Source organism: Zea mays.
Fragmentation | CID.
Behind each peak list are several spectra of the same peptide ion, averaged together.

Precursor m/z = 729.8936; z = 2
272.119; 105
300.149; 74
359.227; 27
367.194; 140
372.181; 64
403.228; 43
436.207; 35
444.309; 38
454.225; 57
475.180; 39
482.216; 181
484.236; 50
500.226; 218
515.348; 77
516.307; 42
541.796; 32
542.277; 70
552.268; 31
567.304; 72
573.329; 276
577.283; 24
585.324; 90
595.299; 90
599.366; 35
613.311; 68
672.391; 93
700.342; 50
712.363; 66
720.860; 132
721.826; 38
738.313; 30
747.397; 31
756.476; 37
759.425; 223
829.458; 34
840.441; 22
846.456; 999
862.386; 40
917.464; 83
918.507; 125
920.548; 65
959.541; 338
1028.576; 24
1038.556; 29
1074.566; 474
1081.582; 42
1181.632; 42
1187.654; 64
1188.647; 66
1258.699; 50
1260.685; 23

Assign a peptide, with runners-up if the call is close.
EAALDISSVGLLDR, probability 0.99

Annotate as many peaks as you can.
272.12,b3
300.15,internal ALD
367.19,b4-H2O
403.23,y3
482.22,b5-H2O
500.23,b5
516.31,y4
573.33,y5
585.32,y11-H2O++
595.30,b6-H2O
613.31,b6
672.39,y6
700.34,b7
759.43,y7
846.46,y8
959.54,y9
1074.57,y10
1187.65,y11
1188.65,y11 M+1